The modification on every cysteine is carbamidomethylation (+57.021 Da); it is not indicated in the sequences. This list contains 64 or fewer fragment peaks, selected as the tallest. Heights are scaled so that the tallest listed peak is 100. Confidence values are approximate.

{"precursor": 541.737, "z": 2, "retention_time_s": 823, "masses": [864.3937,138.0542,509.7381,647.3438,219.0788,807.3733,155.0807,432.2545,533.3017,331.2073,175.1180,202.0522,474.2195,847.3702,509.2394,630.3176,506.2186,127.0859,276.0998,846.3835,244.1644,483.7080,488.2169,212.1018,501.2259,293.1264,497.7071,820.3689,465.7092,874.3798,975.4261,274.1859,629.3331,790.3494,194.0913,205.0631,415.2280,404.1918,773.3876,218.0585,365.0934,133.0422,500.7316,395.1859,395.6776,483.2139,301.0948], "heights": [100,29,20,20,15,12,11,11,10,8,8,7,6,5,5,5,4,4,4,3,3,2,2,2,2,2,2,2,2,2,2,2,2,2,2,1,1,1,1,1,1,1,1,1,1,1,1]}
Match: AM[+15.9949]GCNTTGVR (secure, 99%)
Mods: oxidation on M2 | Elemental formula: C40H71N15O16S2 | Theoretical neutral mass: 1081.4645 Da | Share of listed intensity explained: 79% | Cleavages seen: 9 of 9 | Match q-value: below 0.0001 | Order not fixed by the main ion series: none
Matched peaks: 175.1180 [y1] | 274.1859 [y2] | 331.2073 [y3] | 432.2545 [y4] | 533.3017 [y5] | 647.3438 [y6] | 807.3733 [y7] | 404.1918 [y7(2+)] | 864.3937 [y8] | 506.2186 [y9(2+)] | 219.0788 [b2] | 276.0998 [b3] | 415.2280 [y4-NH3] | 629.3331 [y6-H2O] | 630.3176 [y6-NH3] | 790.3494 [y7-NH3] | 395.1859 [y7-H2O(2+)] | 395.6776 [y7-NH3(2+)] | 846.3835 [y8-H2O] | 847.3702 [y8-NH3] | 474.2195 [y9-CH4SO(2+)] | 497.7071 [y9-NH3(2+)] | 155.0807 [b2-CH4SO] | 212.1018 [b3-CH4SO] | 509.7381 [p-CH4SO(2+)] | 205.0631 [int. M[+15.9949]G] | 218.0585 [int. GC] | 365.0934 [int. M[+15.9949]GC] | 133.0422 [imm C(cam)]

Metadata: Digested with trypsin. MS instrument: Orbitrap Fusion Lumos | fragmentation: HCD.